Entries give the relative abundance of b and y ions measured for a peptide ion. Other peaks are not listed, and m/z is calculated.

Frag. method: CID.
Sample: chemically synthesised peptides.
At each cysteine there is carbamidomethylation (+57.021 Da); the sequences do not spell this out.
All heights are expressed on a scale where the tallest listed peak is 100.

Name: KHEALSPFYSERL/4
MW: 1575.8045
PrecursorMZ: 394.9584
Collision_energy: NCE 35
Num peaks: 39
132.10 4 y1
132.41 4 b3(3+)
156.09 1 b4(3+)
198.11 1 b3(2+)
209.13 1 y3(2+)
222.79 1 b6(3+)
233.62 2 b4(2+)
252.64 18 y4(2+)
255.14 2 b7(3+)
266.16 8 b2
288.20 4 y2
290.17 5 b5(2+)
304.16 7 b8(3+)
333.68 6 b6(2+)
334.17 22 y5(2+)
358.52 6 b9(3+)
382.21 53 b7(2+)
387.53 7 b10(3+)
395.20 1 b3
417.25 11 y3
430.54 1 b11(3+)
455.74 100 b8(2+)
456.23 74 y7(2+)
466.24 1 b4
483.58 2 y12(3+)
499.75 2 y8(2+)
504.28 58 y4
537.27 34 b9(2+)
556.29 1 y9(2+)
579.32 1 b5
580.79 1 b10(2+)
645.31 1 b11(2+)
656.33 3 y11(2+)
666.36 1 b6
667.34 20 y5
763.41 1 b7
814.41 1 y6
910.48 1 b8
911.46 1 y7

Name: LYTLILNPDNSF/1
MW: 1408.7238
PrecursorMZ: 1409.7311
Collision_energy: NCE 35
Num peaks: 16
482.19 1 y4
491.29 6 b4
579.24 47 y5
604.37 19 b5
693.28 63 y6
717.45 18 b6
806.37 33 y7
831.50 65 b7
919.45 13 y8
928.55 3 b8
1032.54 9 y9
1043.58 6 b9
1133.58 22 y10
1157.62 29 b10
1244.65 100 b11
1296.65 2 y11

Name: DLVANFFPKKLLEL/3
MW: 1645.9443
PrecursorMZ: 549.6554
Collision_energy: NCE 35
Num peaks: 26
229.12 15 b2
261.14 1 y2
308.21 1 y5(2+)
328.19 6 b3
372.25 1 y6(2+)
374.23 1 y3
399.22 1 b4
420.78 1 y7(2+)
494.32 1 y8(2+)
513.27 1 b5
567.85 1 y9(2+)
580.83 1 b10(2+)
615.41 1 y5
624.87 5 y10(2+)
637.37 1 b11(2+)
660.34 55 b6
660.39 55 y11(2+)
693.91 1 b12(2+)
709.92 100 y12(2+)
743.50 1 y6
758.43 1 b13(2+)
766.47 1 y13(2+)
807.40 1 b7
840.56 1 y7
987.62 1 y8
1134.69 1 y9

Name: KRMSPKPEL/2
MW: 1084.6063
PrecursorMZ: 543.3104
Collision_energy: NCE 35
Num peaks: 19
252.14 1 b4(2+)
261.14 2 y2
285.20 3 b2
358.20 49 y3
364.72 4 b6(2+)
401.21 1 y7(2+)
413.24 14 b7(2+)
416.24 1 b3
477.76 57 b8(2+)
479.26 4 y8(2+)
503.28 3 b4
583.34 3 y5
600.33 3 b5
670.38 2 y6
728.42 100 b6
801.42 2 y7
825.48 1 b7
954.52 1 b8
957.52 2 y8

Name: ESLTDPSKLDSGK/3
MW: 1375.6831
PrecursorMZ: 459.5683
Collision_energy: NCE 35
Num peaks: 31
146.09 1 y3(2+)
147.11 2 y1
203.60 1 y4(2+)
204.13 1 y2
217.08 2 b2
260.14 4 y5(2+)
291.17 7 y3
324.19 4 y6(2+)
330.17 1 b3
367.71 3 y7(2+)
406.19 25 y4
416.23 100 y8(2+)
431.21 5 b4
473.75 98 y9(2+)
486.26 2 b9(2+)
519.28 7 y5
524.27 96 y10(2+)
543.77 7 b10(2+)
546.24 5 b5
580.81 16 y11(2+)
587.29 1 b11(2+)
615.80 2 b12(2+)
624.33 2 y12(2+)
643.29 4 b6
647.37 1 y6
730.33 1 b7
734.40 1 y7
831.46 1 y8
858.42 1 b8
971.50 1 b9
1047.53 1 y10